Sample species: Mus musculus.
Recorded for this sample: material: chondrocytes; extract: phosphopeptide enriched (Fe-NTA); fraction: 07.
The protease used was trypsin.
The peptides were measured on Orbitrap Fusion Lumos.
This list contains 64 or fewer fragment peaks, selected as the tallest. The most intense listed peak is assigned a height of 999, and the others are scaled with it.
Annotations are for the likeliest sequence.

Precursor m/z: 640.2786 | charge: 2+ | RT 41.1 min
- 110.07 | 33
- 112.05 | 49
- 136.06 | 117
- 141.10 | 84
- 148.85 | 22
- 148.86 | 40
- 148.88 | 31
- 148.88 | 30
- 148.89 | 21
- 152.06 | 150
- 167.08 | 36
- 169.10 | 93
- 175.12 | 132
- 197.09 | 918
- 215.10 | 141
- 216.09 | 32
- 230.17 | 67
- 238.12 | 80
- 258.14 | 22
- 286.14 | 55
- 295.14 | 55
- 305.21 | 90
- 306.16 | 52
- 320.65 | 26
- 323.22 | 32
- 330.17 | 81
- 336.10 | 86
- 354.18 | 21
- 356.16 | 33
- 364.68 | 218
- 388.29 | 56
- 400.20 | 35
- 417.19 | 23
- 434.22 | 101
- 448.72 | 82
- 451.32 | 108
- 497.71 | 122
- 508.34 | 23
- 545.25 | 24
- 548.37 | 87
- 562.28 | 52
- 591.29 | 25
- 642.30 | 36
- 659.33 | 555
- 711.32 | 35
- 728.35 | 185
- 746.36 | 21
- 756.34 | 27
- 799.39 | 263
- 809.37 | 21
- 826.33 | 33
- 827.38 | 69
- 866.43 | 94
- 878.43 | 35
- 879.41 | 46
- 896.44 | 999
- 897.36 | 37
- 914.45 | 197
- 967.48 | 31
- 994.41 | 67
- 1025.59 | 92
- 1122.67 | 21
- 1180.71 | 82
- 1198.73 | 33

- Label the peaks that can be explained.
  141.10 [int AP-CO], 169.10 [int AP], 175.12 [y1], 197.09 [b2-H2O], 215.10 [b2], 258.14 [a3], 286.14 [b3], 306.16 [y2], 330.17 [y5²⁺], 336.10 [int PAS[+79.9663]], 354.18 [int PQQ], 364.68 [y6-H3PO4²⁺], 400.20 [y7-H3PO4²⁺], 417.19 [y3-NH3], 434.22 [y3], 448.72 [y8-H3PO4²⁺], 497.71 [y8²⁺], 545.25 [y4-NH3], 562.28 [y4], 591.29 [prec-H3PO4²⁺], 642.30 [y5-NH3], 659.33 [y5], 728.35 [y6-H3PO4], 799.39 [y7-H3PO4], 826.33 [y6], 896.44 [y8-H3PO4], 897.36 [y7], 967.48 [y9-H3PO4], 994.41 [y8]

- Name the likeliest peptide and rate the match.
  * [+42.0106]-TAAPAS[+79.9663]PQQMR (0.99)

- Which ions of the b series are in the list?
  b2 and b3.

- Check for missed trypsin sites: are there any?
  The peptide contains none.

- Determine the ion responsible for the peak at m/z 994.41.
  The ion at m/z 994.41 is y8, corresponding to the last 8 residues (PASPQQMR), charge 1+.